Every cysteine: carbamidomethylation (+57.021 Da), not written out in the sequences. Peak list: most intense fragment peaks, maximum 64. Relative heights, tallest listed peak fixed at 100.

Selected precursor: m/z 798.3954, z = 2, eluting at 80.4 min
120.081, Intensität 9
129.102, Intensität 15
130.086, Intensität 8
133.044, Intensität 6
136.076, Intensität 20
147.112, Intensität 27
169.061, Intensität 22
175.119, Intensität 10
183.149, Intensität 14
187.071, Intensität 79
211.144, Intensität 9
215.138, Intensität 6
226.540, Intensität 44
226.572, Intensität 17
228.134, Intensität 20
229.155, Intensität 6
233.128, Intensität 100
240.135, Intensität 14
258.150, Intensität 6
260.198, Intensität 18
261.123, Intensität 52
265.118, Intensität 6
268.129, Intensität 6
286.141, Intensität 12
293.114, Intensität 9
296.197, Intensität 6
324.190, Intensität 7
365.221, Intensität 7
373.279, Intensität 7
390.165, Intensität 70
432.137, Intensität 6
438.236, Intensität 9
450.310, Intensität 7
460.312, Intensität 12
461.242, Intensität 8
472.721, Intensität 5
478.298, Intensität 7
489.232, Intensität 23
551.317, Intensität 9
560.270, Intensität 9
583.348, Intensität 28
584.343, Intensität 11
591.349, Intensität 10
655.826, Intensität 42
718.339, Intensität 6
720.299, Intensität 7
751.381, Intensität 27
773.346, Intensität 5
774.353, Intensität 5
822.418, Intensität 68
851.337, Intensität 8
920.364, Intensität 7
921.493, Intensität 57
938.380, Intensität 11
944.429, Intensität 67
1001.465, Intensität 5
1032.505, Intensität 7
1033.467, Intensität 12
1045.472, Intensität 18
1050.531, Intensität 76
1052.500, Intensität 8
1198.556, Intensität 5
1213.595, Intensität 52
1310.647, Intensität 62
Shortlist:
1. EGVPYEVACMSIIK | 99%
Bonds covered: 12 of 13
Species: Fervidobacterium changbaicum
Stretches of unproven order: E1-G2
Fragment annotation:
129.102  y1-H2O
130.086  y1-NH3
133.044  imm C(cam)
136.076  imm Y
147.112  y1
169.061  b2-H2O
187.071  b2
233.128  internal PY-CO
260.198  y2
261.123  internal PY
265.118  internal YE-CO
268.129  b3-H2O
286.141  b3
293.114  internal YE
373.279  y3
390.165  internal PYE
460.312  y4
461.242  y8++
489.232  internal VPYE
560.270  internal PYEVA
591.349  y5
655.826  y11++
720.299  internal PYEVAC
751.381  y6
822.418  y7
921.493  y8
1050.531  y9
1213.595  y10
1310.647  y11

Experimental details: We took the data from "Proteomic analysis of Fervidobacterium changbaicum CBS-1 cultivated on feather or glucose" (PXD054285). The sample material stems from Fervidobacterium changbaicum. Sample conditions: strain: CBS-1; genome: CP026721. The proteins had been digested by trypsin. The instrument was Orbitrap Exploris 480.